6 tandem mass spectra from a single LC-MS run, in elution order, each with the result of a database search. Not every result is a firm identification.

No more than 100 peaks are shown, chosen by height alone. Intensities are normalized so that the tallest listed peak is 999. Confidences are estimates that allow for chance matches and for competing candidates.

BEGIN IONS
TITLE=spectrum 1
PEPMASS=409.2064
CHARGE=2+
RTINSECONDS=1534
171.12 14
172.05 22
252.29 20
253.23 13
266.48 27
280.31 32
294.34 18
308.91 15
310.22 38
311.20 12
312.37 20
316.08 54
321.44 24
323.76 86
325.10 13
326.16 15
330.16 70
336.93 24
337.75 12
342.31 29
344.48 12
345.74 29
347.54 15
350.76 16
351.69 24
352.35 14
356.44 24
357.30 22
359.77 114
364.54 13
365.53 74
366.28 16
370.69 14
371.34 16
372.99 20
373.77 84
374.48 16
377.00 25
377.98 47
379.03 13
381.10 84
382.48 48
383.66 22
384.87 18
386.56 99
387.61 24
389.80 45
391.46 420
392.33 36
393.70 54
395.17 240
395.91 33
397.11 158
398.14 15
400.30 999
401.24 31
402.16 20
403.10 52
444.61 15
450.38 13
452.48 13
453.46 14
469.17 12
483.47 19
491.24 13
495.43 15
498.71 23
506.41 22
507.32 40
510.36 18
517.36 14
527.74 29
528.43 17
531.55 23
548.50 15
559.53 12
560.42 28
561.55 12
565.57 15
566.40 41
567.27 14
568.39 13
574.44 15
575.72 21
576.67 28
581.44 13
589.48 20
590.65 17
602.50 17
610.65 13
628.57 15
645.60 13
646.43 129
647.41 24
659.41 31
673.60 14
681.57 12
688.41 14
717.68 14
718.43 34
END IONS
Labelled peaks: no assignments
Peptide call: no peptide assigned

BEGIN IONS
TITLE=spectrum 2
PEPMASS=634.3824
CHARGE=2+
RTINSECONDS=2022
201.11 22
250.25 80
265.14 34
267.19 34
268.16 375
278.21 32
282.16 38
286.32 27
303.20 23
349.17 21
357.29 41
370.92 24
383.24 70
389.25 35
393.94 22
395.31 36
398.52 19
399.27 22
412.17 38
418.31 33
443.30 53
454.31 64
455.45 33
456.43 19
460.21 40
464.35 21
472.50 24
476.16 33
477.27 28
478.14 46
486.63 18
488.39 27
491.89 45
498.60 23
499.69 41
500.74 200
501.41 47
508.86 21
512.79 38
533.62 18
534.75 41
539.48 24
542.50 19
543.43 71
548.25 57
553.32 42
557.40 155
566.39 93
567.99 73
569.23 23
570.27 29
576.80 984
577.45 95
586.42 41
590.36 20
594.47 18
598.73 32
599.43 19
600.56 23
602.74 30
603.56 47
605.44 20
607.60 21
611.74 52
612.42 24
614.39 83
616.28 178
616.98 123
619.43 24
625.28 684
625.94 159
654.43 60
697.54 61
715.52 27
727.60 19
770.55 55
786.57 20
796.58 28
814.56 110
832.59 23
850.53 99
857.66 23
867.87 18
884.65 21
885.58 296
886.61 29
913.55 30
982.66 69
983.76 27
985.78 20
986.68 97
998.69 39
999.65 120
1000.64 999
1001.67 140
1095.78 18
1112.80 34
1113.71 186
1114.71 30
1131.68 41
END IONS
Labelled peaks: no assignments
Peptide call: none found

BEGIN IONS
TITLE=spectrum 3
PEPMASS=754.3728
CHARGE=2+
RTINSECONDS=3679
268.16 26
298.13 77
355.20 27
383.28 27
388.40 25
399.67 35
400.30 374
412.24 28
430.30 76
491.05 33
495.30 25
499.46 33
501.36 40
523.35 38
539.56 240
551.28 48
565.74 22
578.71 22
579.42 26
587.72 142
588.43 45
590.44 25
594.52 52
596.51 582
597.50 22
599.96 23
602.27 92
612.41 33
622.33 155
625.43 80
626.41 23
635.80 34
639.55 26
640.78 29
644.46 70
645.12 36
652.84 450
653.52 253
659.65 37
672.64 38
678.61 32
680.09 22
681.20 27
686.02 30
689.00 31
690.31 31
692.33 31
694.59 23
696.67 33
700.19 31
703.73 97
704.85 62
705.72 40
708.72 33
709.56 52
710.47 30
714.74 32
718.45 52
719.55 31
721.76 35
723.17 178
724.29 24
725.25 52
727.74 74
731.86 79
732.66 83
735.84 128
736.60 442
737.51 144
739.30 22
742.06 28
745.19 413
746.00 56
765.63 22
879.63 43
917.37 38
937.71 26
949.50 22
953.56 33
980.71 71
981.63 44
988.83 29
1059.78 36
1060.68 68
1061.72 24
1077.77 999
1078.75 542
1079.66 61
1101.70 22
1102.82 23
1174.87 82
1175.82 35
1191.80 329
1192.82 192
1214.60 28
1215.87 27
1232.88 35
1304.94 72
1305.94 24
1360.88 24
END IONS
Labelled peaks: no assignments
Peptide call: unidentified

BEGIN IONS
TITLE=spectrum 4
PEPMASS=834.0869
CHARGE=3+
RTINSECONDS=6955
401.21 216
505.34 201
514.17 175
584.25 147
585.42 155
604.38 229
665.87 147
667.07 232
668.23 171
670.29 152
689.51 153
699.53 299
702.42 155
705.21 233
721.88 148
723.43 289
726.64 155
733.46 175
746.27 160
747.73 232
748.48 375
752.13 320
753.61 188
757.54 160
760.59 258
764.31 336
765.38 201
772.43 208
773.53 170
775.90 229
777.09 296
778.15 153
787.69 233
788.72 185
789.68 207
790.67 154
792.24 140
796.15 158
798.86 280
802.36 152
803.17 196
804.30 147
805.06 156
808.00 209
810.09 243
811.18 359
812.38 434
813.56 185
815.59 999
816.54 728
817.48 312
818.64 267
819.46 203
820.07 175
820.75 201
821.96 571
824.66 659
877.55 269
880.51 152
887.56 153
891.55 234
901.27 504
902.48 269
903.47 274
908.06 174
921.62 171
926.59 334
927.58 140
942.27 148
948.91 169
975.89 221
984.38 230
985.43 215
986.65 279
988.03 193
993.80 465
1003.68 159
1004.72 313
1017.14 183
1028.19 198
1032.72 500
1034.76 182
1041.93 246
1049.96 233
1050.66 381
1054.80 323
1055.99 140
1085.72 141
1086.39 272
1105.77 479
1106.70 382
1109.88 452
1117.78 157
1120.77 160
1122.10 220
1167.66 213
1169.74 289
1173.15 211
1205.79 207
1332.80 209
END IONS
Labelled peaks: no assignments
Peptide call: not identified

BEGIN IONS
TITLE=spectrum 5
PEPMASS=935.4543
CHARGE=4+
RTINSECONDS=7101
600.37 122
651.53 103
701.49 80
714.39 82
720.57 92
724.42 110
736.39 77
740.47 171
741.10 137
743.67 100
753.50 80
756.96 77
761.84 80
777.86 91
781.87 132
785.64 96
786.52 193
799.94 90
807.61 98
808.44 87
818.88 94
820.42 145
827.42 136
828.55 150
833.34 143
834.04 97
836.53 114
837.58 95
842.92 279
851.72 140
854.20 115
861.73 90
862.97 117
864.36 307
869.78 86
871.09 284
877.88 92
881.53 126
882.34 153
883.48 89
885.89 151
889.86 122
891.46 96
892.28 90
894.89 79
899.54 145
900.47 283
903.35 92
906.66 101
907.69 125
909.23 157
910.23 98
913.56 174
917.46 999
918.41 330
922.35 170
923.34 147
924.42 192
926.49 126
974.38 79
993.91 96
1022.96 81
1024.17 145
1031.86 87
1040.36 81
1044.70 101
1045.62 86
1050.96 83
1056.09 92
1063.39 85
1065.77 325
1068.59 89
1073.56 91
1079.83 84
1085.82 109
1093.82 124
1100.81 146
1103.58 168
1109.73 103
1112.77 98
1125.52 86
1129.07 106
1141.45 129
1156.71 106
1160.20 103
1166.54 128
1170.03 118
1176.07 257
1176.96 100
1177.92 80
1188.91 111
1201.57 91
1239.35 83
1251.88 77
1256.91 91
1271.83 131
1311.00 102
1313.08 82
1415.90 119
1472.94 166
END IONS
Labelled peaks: no assignments
Peptide call: unknown

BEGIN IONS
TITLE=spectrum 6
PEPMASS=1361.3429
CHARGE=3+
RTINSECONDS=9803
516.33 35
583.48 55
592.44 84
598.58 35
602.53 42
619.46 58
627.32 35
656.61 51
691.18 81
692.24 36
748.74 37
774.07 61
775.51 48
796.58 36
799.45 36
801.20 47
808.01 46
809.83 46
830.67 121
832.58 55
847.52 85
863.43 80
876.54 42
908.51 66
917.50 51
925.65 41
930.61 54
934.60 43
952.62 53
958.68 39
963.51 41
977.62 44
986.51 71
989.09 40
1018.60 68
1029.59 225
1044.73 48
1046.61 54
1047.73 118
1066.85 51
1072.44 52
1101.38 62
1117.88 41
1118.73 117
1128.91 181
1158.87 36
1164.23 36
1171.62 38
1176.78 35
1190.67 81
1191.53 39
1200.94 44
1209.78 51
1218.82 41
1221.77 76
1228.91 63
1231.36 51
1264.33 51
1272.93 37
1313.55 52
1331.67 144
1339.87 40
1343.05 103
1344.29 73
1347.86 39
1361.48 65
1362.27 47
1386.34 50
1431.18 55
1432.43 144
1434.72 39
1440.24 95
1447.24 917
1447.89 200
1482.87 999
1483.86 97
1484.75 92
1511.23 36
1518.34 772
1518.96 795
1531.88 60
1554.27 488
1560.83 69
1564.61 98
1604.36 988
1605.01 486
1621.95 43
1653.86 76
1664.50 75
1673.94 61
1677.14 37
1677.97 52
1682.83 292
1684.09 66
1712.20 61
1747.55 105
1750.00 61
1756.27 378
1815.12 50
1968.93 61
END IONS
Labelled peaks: no assignments
Peptide call: not identified

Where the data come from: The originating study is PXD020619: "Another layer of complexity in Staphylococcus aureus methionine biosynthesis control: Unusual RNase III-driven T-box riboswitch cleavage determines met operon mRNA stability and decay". The sample under study is from Staphylococcus aureus subsp. aureus str. Newman. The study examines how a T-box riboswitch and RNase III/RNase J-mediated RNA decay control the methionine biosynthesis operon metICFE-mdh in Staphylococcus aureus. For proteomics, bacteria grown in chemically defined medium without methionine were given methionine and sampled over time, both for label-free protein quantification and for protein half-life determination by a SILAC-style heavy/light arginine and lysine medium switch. The proteins were cleaved with trypsin. Fragmentation | CID. Fragment m/z values are accurate only to about 0.5.